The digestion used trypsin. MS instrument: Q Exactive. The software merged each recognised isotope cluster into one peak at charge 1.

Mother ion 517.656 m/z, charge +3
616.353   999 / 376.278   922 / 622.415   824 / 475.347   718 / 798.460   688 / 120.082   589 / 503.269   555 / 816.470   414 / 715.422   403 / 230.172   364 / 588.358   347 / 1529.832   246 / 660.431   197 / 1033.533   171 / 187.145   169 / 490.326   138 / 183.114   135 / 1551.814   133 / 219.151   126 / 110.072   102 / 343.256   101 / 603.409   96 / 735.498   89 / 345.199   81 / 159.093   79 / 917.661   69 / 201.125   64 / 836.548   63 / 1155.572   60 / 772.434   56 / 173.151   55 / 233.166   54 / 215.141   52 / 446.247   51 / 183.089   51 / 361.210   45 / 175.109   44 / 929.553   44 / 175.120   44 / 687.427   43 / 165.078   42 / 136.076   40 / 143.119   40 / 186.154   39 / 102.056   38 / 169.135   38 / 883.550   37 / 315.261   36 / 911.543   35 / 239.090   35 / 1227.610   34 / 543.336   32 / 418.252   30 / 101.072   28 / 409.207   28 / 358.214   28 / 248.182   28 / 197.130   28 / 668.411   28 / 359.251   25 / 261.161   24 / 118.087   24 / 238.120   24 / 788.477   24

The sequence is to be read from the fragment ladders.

The precursor at m/z 517.656 with charge 3+ has a neutral mass of 1549.946 Da.

y series, read from the C-terminus, beginning at water plus a proton (19.018):
y1 376.278: +357.260 = K(+229.16)
y2 475.347: +99.069 = V
y3 622.415: +147.068 = F
y4 735.498: +113.083 = L/I
y5 836.548: +101.050 = T
Remainder from the last y ion to MH+: 714.41 = an open gap

b ladder (N-terminus first), start = proton (1.007):
b1 345.199: +344.192 = D with the terminal +229.16
b2 446.247: +101.048 = T
b3 503.269: +57.022 = G
b4 616.353: +113.084 = L/I
b5 715.422: +99.069 = V
b6 816.470: +101.048 = T
b7 929.553: +113.083 = L/I
The last b ion falls 603.39 short of MH+ minus water, which corresponds to an open gap

Match: (tmt)-DTGIVTIFVK(tmt), calculated mass 1549.949 Da. The masses do not tell L from I, so that choice is not read from the ladders.

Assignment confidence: almost certain, 99%
Ions assigned: 120.082: imm F, 183.114: internal-VT-18, 187.145: internal-TI-28, 197.130: internal-TI-18, 201.125: internal-VT, 215.141: internal-TI, 230.172: whole tag, 233.166: internal-IF-28, 261.161: internal-IF, 345.199: b1, 359.251: y1-17, 376.278: y1, 418.252: a2, 446.247: b2, 475.347: y2, 503.269: b3, 588.358: a4, 616.353: b4, 622.415: y3, 687.427: a5, 715.422: b5, 735.498: y4, 788.477: a6, 798.460: b6-18, 816.470: b6, 836.548: y5, 911.543: b7-18, 929.553: b7